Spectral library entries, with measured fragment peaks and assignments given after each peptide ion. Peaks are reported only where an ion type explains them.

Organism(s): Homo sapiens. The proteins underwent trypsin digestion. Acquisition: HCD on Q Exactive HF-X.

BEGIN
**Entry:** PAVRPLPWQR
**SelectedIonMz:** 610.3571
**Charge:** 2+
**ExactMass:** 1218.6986
   mass/charge      Intensity          label
       141.102             26             a2
       169.098             44             b2
       175.119            100             y1
       424.266             44             b4
       586.310             26             y4
       601.844             81   parent-NH3++
       634.410             39             b6
       796.456             88             y6
       917.524             23             b8
      1045.603             27             b9
END
Certainty: firm, 98%

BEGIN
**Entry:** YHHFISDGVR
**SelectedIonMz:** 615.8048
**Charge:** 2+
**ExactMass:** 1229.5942
   mass/charge      Intensity          label
       110.071             41          imm H
       136.076              9          imm Y
       158.093              7         y1-NH3
       175.119             42             y1
       273.135             25             a2
       301.129             96             b2
       331.209             43             y3
       420.179             16         b3-H2O
       438.185             20             b3
       533.273              7             y5
       534.273             20           y9++
       628.344             17         y6-H2O
       646.352             22             y6
       793.423             61             y7
       913.443              8         y8-NH3
       930.477            100             y8
END
Certainty: firm, 99%